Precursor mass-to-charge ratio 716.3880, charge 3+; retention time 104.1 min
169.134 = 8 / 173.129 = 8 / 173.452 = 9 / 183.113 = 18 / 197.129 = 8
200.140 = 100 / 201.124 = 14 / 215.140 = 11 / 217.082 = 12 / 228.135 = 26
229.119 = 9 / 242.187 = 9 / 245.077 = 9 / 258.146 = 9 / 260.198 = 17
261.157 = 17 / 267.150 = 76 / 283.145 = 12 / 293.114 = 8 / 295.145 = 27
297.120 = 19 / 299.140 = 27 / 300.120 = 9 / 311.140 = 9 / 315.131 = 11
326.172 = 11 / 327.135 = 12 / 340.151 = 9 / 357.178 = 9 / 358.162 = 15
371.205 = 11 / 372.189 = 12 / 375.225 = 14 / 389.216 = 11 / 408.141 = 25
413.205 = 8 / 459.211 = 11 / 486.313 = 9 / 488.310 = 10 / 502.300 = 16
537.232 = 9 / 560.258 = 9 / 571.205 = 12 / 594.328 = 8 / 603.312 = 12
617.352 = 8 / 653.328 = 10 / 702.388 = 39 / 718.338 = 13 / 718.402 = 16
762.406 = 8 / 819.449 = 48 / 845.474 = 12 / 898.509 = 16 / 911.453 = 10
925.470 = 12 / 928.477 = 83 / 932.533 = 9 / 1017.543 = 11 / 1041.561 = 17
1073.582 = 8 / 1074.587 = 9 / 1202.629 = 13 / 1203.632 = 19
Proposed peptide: KMILSEPVTDTITTELDLK [near certain, 99%]
Theoretical neutral mass: 2146.1443 Da | Error: -1.0 ppm | Matched intensity: 18% | Precursor neutral mass: 2146.142 Da | Residues whose order the peaks leave open: K1-L4, S5-E6, P7-V8, T9-T11, L18-K19
Assignments: 242.187 is y2-H2O, 260.198 is y2, 375.225 is y3, 486.313 is b4, 488.310 is y4, 617.352 is y5, 702.388 is b6, 718.402 is y6, 819.449 is y7, 898.509 is b8, 932.533 is y8
Likely interfering peptide: NIEDIETLLQNK (2+), giving 228.135 is b2, 261.157 is y2, 357.178 is b3, 389.216 is y3, 502.300 is y4, 845.474 is y7, 1073.582 is y9, 1202.629 is y10

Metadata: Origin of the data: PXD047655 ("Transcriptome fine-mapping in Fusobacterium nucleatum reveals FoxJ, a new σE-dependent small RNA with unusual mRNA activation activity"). The sample was sourced from Fusobacterium nucleatum subsp. nucleatum ATCC 23726. The peptides result from digestion with trypsin. Fragmentation was carried out by HCD, with Orbitrap Fusion as the instrument.